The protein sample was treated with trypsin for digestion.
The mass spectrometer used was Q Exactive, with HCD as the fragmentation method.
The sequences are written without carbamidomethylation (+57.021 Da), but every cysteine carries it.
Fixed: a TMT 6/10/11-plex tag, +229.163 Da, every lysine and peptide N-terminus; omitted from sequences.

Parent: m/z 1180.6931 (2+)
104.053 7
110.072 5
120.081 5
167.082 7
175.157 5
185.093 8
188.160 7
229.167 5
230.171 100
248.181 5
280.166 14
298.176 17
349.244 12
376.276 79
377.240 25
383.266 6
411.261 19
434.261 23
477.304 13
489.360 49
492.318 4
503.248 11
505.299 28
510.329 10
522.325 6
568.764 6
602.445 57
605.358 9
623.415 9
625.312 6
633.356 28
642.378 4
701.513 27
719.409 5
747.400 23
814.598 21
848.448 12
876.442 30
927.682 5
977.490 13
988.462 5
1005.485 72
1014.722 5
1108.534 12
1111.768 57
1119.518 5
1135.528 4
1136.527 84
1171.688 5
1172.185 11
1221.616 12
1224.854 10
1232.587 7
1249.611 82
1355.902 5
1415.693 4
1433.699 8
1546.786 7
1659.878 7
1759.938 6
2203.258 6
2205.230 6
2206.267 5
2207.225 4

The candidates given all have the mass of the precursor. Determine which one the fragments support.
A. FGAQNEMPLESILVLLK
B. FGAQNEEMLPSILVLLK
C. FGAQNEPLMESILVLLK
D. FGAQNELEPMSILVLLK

Answer: B

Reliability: 99%
Fragment ions: 104.053 (imm. M), 120.081 (imm. F), 167.082 (internal-PS-H2O), 185.093 (internal-PS), 230.171 (tag ion), 280.166 (internal-LPS-H2O), 298.176 (internal-LPS), 349.244 (a1), 376.276 (y1), 377.240 (b1), 411.261 (internal-LPSI), 434.261 (b2), 477.304 (a3), 489.360 (y2), 505.299 (b3), 510.329 (internal-PSILV), 602.445 (y3), 605.358 (a4), 623.415 (internal-PSILVL), 633.356 (b4), 701.513 (y4), 719.409 (a5), 747.400 (b5), 814.598 (y5), 848.448 (a6), 876.442 (b6), 927.682 (y6), 977.490 (a7), 988.462 (b7-NH3), 1005.485 (b7), 1014.722 (y7), 1108.534 (a8), 1111.768 (y8), 1136.527 (b8), 1171.688 (precursor-H2O^2), 1172.185 (precursor-NH3^2), 1221.616 (a9), 1224.854 (y9), 1232.587 (b9-NH3), 1249.611 (b9), 1355.902 (y10), 1415.693 (b11-H2O), 1433.699 (b11), 1546.786 (b12), 1659.878 (b13)